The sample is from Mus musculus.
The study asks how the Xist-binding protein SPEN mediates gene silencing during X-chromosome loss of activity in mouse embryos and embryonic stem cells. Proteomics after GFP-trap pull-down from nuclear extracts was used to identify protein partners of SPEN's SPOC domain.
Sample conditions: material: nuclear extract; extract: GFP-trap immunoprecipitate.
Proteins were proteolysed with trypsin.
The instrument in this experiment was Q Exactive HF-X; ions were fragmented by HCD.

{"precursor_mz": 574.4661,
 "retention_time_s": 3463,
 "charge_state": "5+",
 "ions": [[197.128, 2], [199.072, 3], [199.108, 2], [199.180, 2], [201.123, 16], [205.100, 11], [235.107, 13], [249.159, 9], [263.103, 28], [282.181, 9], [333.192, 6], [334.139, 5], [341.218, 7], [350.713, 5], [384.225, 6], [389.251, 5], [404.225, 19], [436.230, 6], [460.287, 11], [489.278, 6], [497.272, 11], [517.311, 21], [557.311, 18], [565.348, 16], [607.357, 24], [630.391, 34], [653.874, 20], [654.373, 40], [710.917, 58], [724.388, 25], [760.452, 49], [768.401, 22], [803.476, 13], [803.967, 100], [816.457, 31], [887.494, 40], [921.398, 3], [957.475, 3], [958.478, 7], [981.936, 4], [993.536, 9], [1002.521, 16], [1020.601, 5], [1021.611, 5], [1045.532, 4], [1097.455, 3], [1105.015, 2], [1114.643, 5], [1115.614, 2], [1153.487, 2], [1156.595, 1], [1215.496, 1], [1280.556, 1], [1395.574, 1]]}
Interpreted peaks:
ion	m/z
y7 2+	384.225
y9 +PE	993.536
y9 2+	497.272
y10 +Y	1156.595
y16 2+	957.475
Top hit: TSEDDIMYHVKYDDYPEHGVDIVK
Probability: 0.60
Further peaks fit a co-eluting peptide: FDAGELITQR [z=2] - b2 263.103, b3 334.139, y3 404.225, y4 517.311, y5 630.391, y7 816.457, y8 887.494, y9 1002.521